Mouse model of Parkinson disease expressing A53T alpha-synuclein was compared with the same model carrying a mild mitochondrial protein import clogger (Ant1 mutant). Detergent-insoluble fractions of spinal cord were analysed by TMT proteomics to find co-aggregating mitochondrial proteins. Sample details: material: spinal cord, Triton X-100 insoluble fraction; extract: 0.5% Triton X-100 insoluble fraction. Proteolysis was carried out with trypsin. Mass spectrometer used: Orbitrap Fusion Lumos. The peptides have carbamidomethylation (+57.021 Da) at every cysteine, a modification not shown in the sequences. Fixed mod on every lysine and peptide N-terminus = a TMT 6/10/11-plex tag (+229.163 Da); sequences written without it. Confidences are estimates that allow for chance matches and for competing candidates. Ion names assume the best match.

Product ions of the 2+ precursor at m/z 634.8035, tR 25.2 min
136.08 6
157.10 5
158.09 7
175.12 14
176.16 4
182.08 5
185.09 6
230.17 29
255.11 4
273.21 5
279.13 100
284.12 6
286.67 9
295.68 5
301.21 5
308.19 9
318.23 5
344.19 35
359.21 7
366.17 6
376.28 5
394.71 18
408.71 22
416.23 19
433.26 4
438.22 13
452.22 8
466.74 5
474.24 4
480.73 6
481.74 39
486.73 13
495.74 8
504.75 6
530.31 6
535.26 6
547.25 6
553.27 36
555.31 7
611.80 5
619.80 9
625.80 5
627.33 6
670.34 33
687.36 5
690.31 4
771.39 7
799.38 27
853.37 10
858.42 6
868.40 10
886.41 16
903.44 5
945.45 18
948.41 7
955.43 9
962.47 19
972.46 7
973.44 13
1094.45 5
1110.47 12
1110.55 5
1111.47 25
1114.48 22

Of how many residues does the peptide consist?
Residues: 9.

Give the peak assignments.
ion	m/z
y1	182.08
y2	279.13
y3	366.17
y7	853.37
b1	301.21
b2	416.23
b4	687.36
b4++	344.19
b5++	408.71
b6	903.44
b6++	452.22
b7++	495.74
b3-NH3	555.31
b4-NH3	670.34
b5-NH3	799.38
b6-NH3	886.41
b7-H2O	972.46
b7-NH3	973.44
b7-H2O++	486.73
b8-H2O++	535.26
a1	273.21
prec-H2O++	625.80
int(SP-CO)	157.10
int(SP)	185.09
immonium Y	136.08
tag ion	230.17

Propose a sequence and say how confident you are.
1. ADRDESSPY - 99%